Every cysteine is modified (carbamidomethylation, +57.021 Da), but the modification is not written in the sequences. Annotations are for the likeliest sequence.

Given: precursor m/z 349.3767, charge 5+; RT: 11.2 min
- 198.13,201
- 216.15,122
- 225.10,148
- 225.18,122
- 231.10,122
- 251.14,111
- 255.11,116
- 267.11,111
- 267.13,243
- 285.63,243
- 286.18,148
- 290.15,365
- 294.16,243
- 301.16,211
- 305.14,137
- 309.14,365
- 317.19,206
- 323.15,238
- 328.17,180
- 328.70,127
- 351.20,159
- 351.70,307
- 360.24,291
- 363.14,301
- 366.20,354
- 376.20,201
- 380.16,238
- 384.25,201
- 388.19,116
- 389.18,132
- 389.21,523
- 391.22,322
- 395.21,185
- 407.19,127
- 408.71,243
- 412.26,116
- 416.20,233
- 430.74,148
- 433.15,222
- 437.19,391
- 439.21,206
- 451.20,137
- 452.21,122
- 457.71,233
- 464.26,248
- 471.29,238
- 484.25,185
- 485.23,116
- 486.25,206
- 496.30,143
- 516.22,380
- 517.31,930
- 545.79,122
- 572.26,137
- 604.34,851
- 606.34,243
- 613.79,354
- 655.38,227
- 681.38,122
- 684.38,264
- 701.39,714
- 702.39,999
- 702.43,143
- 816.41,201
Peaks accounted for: 290.15 y2; 294.16 y5-NH3++; 305.14 b4-H2O; 323.15 b4; 351.20 y6++; 389.21 y3; 408.71 y7++; 412.26 int. PSKV; 437.19 b6; 517.31 y4; 604.34 y5; 701.39 y6; 816.41 y7
Sequence: GAHGGGAFSGKDPSKVDR (prob. 90%)
Formula: C73H115N25O25
Calculated mass: 1741.8496 Da
Mass error: -1.4 ppm
Intensity explained: 32%
Backbone bonds with an ion: 8 of 17
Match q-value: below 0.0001

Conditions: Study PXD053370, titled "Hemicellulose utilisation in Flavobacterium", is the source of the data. Sample from Flavobacterium sp. F52. Sample conditions: material: whole cells; medium: minimal A medium with glucose. The protease used was trypsin. The peptides were measured on Orbitrap Fusion.